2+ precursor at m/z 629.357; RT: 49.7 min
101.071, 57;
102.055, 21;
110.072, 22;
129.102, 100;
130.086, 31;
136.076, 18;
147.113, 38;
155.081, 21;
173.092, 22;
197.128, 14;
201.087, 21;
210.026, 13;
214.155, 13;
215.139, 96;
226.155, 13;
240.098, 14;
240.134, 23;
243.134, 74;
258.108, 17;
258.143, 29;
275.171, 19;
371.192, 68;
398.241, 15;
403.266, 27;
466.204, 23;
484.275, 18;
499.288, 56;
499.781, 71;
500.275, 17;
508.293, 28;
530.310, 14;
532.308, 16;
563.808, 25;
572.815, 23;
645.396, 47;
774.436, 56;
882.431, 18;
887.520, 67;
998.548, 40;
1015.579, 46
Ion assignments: 147.113: y1, 275.171: y2, 403.266: y3, 532.308: y4, 645.396: y5, 774.436: y6, 887.520: y7, 1015.579: y8, 508.293: y8(2+), 572.815: y9(2+), 243.134: b2, 371.192: b3, 484.275: b4, 129.102: y1-H2O, 130.086: y1-NH3, 258.143: y2-NH3, 998.548: y8-NH3, 499.288: y8-H2O(2+), 499.781: y8-NH3(2+), 563.808: y9-H2O(2+), 215.139: a2, 240.098: int EQ-H2O, 258.108: int EQ, 500.275: int ELEK, 101.071: immonium Q, 102.055: immonium E
Leading candidate: LEQLELEKQK [99%]
Mods: none; Chemical formula: C55H96N14O19; Cleavages seen: 9 of 9; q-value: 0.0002; Protein: Protein FAM107B (FAM107B, Q9H098); Location: 91-100; Measured neutral mass: 1256.699 Da; Order not fixed by the main ion series: none

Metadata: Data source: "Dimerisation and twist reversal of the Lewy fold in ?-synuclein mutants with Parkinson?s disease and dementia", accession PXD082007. Species of origin: Homo sapiens. Sample details: material: brain; extract: sarkosyl-insoluble fraction; clinical group: Parkinson's disease; method: label-free LC-MS/MS, Q Exactive Plus. Digest: trypsin. How were the ions fragmented? By HCD.